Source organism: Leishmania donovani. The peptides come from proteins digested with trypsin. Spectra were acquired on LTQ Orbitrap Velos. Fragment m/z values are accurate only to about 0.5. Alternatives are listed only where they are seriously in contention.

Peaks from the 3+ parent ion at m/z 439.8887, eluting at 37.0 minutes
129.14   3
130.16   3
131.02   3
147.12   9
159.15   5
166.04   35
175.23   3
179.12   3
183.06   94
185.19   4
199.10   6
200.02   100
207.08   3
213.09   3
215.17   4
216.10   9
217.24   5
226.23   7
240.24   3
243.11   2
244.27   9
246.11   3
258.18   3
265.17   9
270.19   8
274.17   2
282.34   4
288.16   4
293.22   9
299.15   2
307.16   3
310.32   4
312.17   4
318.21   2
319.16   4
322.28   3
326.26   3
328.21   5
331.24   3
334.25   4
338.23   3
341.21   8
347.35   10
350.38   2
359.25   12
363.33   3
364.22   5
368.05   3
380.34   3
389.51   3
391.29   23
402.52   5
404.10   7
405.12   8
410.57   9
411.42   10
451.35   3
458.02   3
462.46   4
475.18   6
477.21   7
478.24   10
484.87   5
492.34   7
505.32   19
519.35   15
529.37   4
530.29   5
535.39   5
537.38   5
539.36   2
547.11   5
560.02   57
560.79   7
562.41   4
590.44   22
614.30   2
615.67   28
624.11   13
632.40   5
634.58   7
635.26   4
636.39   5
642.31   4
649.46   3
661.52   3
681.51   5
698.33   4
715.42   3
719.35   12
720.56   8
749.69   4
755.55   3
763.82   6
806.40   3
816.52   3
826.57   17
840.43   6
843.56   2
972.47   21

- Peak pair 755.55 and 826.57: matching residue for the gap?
  The residue mass of alanine (A) is 71.04, which matches the gap of 71.02.

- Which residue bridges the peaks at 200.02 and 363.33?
  They sit 163.31 apart, and that matches tyrosine (Y) (residue mass 163.06).

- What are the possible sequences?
  AQYEALHTGAEK
Estimated probability: 99%

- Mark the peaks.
  y1 +K at 147.12 | y3 +AE at 347.35 | y5 +TG at 505.32 | y6 +H at 642.31 | y7 +L at 755.55 | y8 +A at 826.57 | y9++ +E at 478.24 | y10++ +Y at 560.02 | y11++ +Q at 624.11 | b2 +AQ at 200.02 | b3 +Y at 363.33 | b4 +E at 492.34 | b2-NH3 at 183.06

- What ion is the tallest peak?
  Ion: b2. m/z: 200.02. Corresponds to the first 2 residues (AQ), charge 1+.